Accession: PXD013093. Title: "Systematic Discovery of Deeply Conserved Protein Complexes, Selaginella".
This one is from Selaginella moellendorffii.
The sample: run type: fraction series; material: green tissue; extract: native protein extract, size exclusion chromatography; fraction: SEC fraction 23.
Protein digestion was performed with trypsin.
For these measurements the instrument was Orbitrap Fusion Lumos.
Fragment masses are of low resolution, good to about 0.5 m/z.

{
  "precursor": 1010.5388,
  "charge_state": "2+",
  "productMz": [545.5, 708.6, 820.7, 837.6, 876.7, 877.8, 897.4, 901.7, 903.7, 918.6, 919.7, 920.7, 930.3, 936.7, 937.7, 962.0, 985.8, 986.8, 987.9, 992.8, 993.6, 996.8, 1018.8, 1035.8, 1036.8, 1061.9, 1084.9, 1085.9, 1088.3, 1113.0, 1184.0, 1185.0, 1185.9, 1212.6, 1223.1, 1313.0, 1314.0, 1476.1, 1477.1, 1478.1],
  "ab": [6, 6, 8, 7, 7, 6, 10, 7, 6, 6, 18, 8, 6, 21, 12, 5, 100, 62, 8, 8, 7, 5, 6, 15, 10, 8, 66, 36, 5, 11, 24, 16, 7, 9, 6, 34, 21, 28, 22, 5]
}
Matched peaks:
545.5  b5
708.6  b6
820.7  b7-NH3
837.6  b7
918.6  b8-H2O
919.7  b8-NH3
920.7  b8-NH3 iso1
936.7  b8
937.7  b8 iso1
985.8  y9
986.8  y9 iso1
1018.8  b9-NH3
1035.8  b9
1036.8  b9 iso1
1084.9  y10
1085.9  y10 iso1
1184.0  y11
1185.0  y11 iso1
1313.0  y12
1314.0  y12 iso1
1476.1  y13
1477.1  y13 iso1
Candidate: MVSNLYEVVPDILLETGK - 0.90
Mods: none
Elemental formula: C91H150N20O29S
Monoisotopic mass: 2019.0598 Da
Explained intensity: 81%
Bond coverage: 5 of 17
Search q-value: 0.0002
Precursor neutral mass: 2019.063 Da
Residues the ladder does not order: M1-L5, P10-K18